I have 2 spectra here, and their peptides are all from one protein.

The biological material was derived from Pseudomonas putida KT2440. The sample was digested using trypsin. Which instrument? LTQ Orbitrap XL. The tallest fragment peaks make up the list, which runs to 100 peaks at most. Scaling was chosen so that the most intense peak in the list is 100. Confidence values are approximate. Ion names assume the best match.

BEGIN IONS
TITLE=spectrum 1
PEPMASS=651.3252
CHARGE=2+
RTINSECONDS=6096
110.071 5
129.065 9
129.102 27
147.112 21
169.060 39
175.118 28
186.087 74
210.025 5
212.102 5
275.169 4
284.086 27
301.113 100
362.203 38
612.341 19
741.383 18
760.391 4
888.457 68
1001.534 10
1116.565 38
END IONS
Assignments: immonium H at 110.071 | y1-H2O at 129.102 | y1 at 147.112 | b2-NH3 at 169.060 | b2 at 186.087 | y2 at 275.169 | b3-NH3 at 284.086 | b3 at 301.113 | y3 at 362.203 | y5 at 612.341 | y6 at 741.383 | y7 at 888.457 | y8 at 1001.534 | y9 at 1116.565
Proposed peptide: GQDIFEHISQK
Conf.: 99%

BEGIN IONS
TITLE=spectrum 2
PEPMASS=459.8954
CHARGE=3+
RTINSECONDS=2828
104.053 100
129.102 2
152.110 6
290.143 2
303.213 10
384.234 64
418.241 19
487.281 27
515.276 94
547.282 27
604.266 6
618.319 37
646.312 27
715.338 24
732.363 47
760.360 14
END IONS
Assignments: immonium M at 104.053 | y1-H2O at 129.102 | y2++ at 152.110 | y2 at 303.213 | b3 at 384.234 | y3 at 418.241 | a4 at 487.281 | b4 at 515.276 | y4 at 547.282 | y5 at 618.319 | b5 at 646.312 | y6-NH3 at 715.338 | y6 at 732.363 | b6 at 760.360
Proposed peptide: RLNMMNAEDRK
Conf.: 99%

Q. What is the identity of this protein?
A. Probable Fe(2+)-trafficking protein (PP_0285, Q88R49).

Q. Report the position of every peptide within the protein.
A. GQDIFEHISQK (27-37), RLNMMNAEDRK (54-64).

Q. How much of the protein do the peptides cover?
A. The protein has 90 residues and they cover 22 of them (24%).